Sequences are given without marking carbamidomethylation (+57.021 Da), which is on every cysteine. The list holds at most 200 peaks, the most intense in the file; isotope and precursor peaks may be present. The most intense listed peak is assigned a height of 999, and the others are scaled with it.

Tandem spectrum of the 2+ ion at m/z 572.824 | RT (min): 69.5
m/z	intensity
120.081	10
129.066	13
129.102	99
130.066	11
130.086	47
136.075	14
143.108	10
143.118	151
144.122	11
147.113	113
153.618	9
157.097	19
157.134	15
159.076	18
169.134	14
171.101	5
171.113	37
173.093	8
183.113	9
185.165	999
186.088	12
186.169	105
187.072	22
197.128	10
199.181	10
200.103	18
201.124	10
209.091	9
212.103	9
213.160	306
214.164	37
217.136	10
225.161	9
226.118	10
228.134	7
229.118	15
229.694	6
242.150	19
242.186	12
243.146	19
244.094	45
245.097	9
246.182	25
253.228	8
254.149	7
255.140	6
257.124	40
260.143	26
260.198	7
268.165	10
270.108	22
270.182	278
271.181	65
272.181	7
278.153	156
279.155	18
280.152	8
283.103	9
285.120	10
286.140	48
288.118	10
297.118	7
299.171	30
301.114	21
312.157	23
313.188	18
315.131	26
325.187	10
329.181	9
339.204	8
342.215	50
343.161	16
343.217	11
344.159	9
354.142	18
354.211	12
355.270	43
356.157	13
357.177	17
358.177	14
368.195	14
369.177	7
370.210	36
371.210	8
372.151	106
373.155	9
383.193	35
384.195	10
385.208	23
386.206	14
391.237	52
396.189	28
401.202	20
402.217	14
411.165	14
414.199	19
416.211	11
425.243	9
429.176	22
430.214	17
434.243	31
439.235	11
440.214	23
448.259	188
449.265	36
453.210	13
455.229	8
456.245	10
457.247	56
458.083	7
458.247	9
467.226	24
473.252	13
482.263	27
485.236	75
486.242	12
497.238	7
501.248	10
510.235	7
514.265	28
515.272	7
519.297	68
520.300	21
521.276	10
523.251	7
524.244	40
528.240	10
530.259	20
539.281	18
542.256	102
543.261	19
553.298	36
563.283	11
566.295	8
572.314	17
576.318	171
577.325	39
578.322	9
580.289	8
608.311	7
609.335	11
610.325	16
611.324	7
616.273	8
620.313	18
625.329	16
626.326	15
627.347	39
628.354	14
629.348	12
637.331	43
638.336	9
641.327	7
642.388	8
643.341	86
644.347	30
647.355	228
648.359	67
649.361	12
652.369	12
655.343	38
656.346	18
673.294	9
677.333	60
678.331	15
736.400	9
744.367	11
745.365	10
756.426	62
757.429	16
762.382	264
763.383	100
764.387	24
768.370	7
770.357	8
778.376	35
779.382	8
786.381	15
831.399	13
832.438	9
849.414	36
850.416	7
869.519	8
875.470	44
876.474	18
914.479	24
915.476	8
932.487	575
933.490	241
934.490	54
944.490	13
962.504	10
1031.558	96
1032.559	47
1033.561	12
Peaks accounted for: 147.113 y1+, 278.153 y2+, 391.237 y3+, 448.259 y4+, 519.297 y5+, 576.318 y6+, 647.355 y7+, 762.382 y8+, 875.470 y9+, 932.487 y10+, 1031.558 y11+, 213.160 b2+, 270.182 b3+, 129.102 y1-H2O+, 130.086 y1-NH3+, 260.143 y2-H2O+, 280.152 y6-NH3++, 744.367 y8-H2O+, 914.479 y10-H2O+, 736.400 b9-H2O+, 185.165 a2+, 242.186 a3+, 129.066 int AG, 143.118 int GI-CO, 157.097 int VG, 159.076 int DA-CO, 171.113 int GI, 186.088 int GAG, 187.072 int DA, 200.103 int AGA, 201.124 int ID-CO, 229.118 int ID, 242.150 int AGI, 244.094 int DAG, 257.124 int AGAG, 286.140 int GID, 299.171 int GAGI, 315.131 int DAGA, 357.177 int GIDA, 385.208 int VGID, 144.122 int GI-CO isotope, 186.169 a2+ isotope, 214.164 b2+ isotope, 245.097 int DAG isotope, 279.155 y2+ isotope, 449.265 y4+ isotope, 520.300 y5+ isotope, 577.325 y6+ isotope, 648.359 y7+ isotope, 649.361 y7+ 2nd isotope, 745.365 y8-H2O+ isotope, 763.383 y8+ isotope, 764.387 y8+ 2nd isotope, 876.474 y9+ isotope, 915.476 y10-H2O+ isotope, 933.490 y10+ isotope, 934.490 y10+ 2nd isotope, 1032.559 y11+ isotope, 1033.561 y11+ 2nd isotope
Plausible peptides: {"IVGIDAGAGIMK": "99%"}
Modifications: none; Molecular formula: C50H89N13O15S; Theoretical neutral mass: 1143.6322 Da; Bonds covered: 11 of 11; Precursor neutral mass: 1143.633 Da; Residues the ladder does not order: none

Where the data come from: Cleavage enzyme: trypsin. Mass spectrometer: Q Exactive. Fragmentation method: HCD.